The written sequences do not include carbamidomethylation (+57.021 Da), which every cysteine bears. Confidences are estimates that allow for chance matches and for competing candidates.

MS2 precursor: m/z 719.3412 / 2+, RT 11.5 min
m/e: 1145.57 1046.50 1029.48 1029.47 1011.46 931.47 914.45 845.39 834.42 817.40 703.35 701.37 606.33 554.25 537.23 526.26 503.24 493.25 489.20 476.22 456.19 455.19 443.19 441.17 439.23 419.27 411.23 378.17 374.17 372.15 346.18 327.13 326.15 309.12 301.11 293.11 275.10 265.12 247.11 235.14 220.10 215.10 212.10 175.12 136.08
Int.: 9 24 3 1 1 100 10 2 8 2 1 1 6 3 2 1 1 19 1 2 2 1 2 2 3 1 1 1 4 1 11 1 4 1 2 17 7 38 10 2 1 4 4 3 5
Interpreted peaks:
175.12: y1
346.18: y3
493.25: y4
606.33: y5
834.42: y7
931.47: y8
1046.50: y9
1145.57: y10
293.11: b2
476.22: y4-NH3
703.35: y6-NH3
817.40: y7-NH3
914.45: y8-NH3
1029.48: y9-NH3
275.10: b2-H2O
374.17: b3-H2O
489.20: b4-H2O
265.12: a2
212.10: internal-PN
215.10: internal-VD
326.15: internal-PNN
327.13: internal-DPN
378.17: internal-YVD
439.23: internal-PNNI
441.17: internal-DPNN
136.08: imm Y
Rank 1: EYVDPNNIFGNR 99%
Molecular formula: C63H92N18O21; Calculated mass: 1436.6684 Da; Error: -0.4 ppm; Backbone bonds with an ion: 8 of 11; Measured neutral mass: 1436.668 Da; Residues whose order the peaks leave open: E1-Y2, G10-N11

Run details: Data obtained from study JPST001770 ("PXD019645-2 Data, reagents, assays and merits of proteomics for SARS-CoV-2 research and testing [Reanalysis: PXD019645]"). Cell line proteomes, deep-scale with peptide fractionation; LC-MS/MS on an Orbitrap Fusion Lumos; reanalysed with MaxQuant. The protein sample was treated with trypsin for digestion. Spectra were acquired on Orbitrap Fusion Lumos.